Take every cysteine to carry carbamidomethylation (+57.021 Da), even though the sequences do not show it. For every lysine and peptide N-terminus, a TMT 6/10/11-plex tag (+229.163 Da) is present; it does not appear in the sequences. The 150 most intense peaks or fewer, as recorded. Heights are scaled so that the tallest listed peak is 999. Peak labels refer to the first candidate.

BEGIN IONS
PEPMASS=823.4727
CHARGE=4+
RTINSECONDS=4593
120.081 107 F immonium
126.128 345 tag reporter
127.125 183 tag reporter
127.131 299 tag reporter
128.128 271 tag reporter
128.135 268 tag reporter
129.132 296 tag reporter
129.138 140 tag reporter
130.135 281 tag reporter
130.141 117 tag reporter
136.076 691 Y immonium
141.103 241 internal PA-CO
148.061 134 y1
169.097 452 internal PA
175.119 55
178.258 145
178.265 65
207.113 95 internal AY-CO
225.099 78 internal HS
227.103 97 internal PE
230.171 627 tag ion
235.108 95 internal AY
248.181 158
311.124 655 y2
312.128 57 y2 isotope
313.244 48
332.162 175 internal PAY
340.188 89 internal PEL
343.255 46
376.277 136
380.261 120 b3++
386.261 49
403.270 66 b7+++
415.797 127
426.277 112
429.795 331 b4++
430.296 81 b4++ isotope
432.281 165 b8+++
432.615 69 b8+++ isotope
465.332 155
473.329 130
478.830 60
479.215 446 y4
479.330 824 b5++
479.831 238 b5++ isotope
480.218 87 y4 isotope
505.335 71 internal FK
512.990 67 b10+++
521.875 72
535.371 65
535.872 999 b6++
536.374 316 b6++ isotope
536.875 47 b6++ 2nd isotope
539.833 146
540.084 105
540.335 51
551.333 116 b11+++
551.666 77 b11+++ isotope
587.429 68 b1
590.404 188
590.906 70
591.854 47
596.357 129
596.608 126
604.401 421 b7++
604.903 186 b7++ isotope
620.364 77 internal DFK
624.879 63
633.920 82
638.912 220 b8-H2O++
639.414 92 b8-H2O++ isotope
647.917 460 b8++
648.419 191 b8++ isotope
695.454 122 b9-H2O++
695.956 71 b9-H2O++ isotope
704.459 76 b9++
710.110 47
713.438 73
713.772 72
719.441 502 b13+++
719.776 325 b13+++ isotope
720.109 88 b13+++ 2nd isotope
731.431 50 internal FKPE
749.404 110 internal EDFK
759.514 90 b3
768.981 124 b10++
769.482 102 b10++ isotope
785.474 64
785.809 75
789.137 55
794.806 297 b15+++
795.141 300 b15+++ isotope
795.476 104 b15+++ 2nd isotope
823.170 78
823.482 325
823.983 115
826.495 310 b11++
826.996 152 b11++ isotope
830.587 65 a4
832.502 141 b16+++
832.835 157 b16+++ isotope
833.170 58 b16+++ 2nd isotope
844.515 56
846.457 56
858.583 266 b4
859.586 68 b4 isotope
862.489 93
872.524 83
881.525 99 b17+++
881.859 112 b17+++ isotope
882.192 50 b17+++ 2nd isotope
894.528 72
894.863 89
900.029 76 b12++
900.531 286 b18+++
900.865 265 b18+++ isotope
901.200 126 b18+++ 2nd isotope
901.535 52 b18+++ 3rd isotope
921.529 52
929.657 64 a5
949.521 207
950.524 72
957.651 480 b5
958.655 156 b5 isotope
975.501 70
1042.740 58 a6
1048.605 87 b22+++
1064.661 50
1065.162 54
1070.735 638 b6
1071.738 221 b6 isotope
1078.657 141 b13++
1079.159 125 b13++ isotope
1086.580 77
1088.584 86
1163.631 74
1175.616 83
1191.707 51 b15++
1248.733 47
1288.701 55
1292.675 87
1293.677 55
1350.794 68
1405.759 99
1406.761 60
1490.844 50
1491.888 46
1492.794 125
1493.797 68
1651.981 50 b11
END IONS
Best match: KATVVLHSLEDFKPELFGLPAYE
How sure: high
Modifications: only the fixed ones | Chemical formula: C147[13C]12H247N30[15N]3O41 | Calculated mass: 3289.8571 Da | Error: +1.4 ppm | Explained intensity: 77% | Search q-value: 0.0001 | From protein: Pseudouridine-5'-phosphatase (Pudp, G3HJM4) | Location: 207-229 | Measured neutral mass: 3289.862 Da | Order taken from the database: A2-T3, P14-E15, P20-A21

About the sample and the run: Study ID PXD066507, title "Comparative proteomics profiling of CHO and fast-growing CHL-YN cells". Sample organism: Cricetulus griseus. Recorded for this sample: tmt channels: CHO-K1-IgG cells, CHL-YN-IgG cells, lung tissue (triplicates); fraction: 24. The digesting enzyme was trypsin. Precursors were fragmented using HCD; instrument: Orbitrap Fusion Lumos.